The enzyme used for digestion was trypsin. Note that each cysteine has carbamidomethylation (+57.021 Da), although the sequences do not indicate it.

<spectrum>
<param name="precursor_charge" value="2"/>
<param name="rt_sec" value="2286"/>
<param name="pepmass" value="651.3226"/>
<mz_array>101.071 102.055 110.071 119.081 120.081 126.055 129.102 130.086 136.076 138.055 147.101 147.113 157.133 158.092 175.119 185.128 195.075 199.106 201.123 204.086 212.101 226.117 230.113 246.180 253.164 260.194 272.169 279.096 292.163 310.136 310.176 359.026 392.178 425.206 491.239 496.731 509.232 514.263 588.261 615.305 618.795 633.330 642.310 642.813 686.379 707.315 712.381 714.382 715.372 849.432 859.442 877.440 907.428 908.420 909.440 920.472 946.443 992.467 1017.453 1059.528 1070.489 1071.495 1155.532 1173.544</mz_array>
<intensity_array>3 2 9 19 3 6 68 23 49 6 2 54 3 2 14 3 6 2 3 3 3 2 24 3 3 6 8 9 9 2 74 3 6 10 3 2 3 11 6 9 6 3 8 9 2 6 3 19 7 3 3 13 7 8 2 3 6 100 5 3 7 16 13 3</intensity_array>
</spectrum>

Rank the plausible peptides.
LREDTVYDYK
Estimated confidence: very high

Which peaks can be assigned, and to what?
102.055: imm E, 129.102: y(1)-H2O, 130.086: y(1)-NH3, 136.076: imm Y, 147.113: y(1), 201.123: TV internal, 253.164: b(2)-NH3, 279.096: YD internal, 292.163: y(2)-H2O, 310.176: y(2), 425.206: y(3), 496.731: b(8)^2+, 514.263: b(4), 588.261: y(4), 615.305: b(5), 642.310: p-H2O^2+, 642.813: p-NH3^2+, 686.379: a(6), 714.382: b(6), 859.442: b(7)-H2O, 877.440: b(7), 992.467: b(8), 1155.532: b(9)

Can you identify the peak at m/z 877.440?
m/z 877.440 represents b(7), namely the first 7 residues (LREDTVY), charge 1+.

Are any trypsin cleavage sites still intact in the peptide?
1 left uncut: after R2.